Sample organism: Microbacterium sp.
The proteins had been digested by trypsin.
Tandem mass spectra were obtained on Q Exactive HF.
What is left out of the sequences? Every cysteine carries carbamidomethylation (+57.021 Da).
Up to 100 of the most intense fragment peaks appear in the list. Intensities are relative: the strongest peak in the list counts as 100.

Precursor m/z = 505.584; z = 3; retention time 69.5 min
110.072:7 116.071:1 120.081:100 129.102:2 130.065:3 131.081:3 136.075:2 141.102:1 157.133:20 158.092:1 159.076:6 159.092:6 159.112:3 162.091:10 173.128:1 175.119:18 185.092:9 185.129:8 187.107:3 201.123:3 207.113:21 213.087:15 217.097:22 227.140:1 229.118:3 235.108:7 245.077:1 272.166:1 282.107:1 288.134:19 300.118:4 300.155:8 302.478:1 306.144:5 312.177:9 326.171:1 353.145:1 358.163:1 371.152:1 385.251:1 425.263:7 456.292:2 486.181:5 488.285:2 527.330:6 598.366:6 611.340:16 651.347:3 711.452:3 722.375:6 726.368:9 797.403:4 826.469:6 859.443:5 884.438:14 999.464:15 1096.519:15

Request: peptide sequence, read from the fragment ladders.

Since the precursor at m/z 505.584 has charge 3+, its neutral mass is 1513.730 Da.

y series | from C-terminus | start H2O + H+ (19.018):
y1 175.119: +156.101 = R
y2 312.177: +137.058 = H
y3 425.263: +113.086 = L/I
y4 611.340: +186.077 = W
y5 726.368: +115.028 = D
y6 797.403: +71.035 = A
y7 884.438: +87.035 = S
y8 999.464: +115.026 = D
y9 1096.519: +97.055 = P
Taking the last y ion from MH+ leaves 418.22 = an unassigned stretch

Reading from the N-terminal end, the b series starts at a proton (1.007):
b2 235.108: +234.101 = possibly A + Y, or F + S, or H + P
b3 306.144: +71.036 = A

Between the cleavages of b 306.144 and y 1096.519, by the precursor mass: 113.08 = L/I

These singly charged ions give only part of the sequence: <gap 234.101>ALPDSADWLHR. Any L could be I.

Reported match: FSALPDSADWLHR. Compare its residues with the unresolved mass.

FS weighs 234.100, for the gap of 234.101.
Peptide mass: 1513.731 Da (calculated).

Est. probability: 0.99
Fragment matches: 120.081 [imm. F], 217.097 [b2-H2O], 207.113 [a2], 157.133 [int(AL-CO)], 288.134 [b3-H2O], 175.119 [y1], 611.340 [y4], 213.087 [int(PD)], 1096.519 [y9], 999.464 [y8], 884.438 [y7], 312.177 [y2], 726.368 [y5], 185.092 [int(PD-CO)], 185.129 [int(AL)], 235.108 [b2], 110.072 [imm. H], 425.263 [y3], 159.076 [int(SA)], 159.092 [imm. W], 486.181 [int(PDSAD)], 306.144 [b3], 797.403 [y6], 300.118 [int(PDS)], 131.081 [int(SA-CO)], 158.092 [y1-NH3], 282.107 [int(PDS-H2O)], 326.171 [int(LPD)]